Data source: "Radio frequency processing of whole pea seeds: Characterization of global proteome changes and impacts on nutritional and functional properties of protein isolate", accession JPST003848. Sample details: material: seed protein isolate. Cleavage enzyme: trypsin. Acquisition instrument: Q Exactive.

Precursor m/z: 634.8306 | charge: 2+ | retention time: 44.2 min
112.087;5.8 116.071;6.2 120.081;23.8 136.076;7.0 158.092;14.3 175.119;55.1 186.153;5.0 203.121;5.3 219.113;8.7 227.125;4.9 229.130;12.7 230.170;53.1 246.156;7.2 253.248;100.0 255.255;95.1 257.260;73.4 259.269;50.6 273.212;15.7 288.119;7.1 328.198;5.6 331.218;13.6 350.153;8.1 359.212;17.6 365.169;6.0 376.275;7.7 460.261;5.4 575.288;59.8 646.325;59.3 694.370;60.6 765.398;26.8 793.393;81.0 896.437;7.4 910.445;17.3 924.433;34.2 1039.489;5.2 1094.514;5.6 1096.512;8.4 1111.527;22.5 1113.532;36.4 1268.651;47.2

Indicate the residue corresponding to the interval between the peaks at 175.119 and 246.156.
Difference 71.037, in line with alanine (A) (residue mass 71.037).

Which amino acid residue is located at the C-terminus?
Arginine, i.e. R.

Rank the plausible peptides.
1. [+229.1629]-ETDAFMVAR [99%]

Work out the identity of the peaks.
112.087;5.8 [immonium R-NH3] 116.071;6.2 [unassigned] 120.081;23.8 [immonium F] 136.076;7.0 [unassigned] 158.092;14.3 [y1-NH3] 175.119;55.1 [y1] 186.153;5.0 [unassigned] 203.121;5.3 [unassigned] 219.113;8.7 [internal AF] 227.125;4.9 [unassigned] 229.130;12.7 [y2-NH3] 230.170;53.1 [tag ion] 246.156;7.2 [y2] 253.248;100.0 [unassigned] 255.255;95.1 [unassigned] 257.260;73.4 [unassigned] 259.269;50.6 [unassigned] 273.212;15.7 [unassigned] 288.119;7.1 [internal TDA] 328.198;5.6 [y3-NH3] 331.218;13.6 [a1] 350.153;8.1 [internal AFM] 359.212;17.6 [b1] 365.169;6.0 [unassigned] 376.275;7.7 [unassigned] 460.261;5.4 [b2] 575.288;59.8 [b3] 646.325;59.3 [b4] 694.370;60.6 [y6] 765.398;26.8 [a5] 793.393;81.0 [b5] 896.437;7.4 [a6] 910.445;17.3 [y8] 924.433;34.2 [b6] 1039.489;5.2 [unassigned] 1094.514;5.6 [unassigned] 1096.512;8.4 [unassigned] 1111.527;22.5 [unassigned] 1113.532;36.4 [unassigned] 1268.651;47.2 [prec]

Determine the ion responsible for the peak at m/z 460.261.
Identity of m/z 460.261: b2 - the first 2 residues (ET), charge 1+.

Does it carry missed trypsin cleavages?
Zero.